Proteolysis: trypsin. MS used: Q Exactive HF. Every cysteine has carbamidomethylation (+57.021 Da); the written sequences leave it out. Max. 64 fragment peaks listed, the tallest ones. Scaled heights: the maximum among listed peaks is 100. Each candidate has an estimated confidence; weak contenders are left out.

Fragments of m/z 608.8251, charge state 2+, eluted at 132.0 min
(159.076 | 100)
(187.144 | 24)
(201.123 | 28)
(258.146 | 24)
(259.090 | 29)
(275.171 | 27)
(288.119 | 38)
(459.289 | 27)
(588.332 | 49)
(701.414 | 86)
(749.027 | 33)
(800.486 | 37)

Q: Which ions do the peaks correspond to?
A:
275.171 → y2
459.289 → y4
588.332 → y5
701.414 → y6
800.486 → y7
159.076 → b2
288.119 → b3
258.146 → y2-NH3
259.090 → int EE

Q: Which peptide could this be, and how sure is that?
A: SAEEVIEALQK [0.99]

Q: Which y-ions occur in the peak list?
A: y2, y4, y5, y6 and y7.

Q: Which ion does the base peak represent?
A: m/z: 159.076 | Ion: b2 | Description: the first 2 residues (SA), charge 1+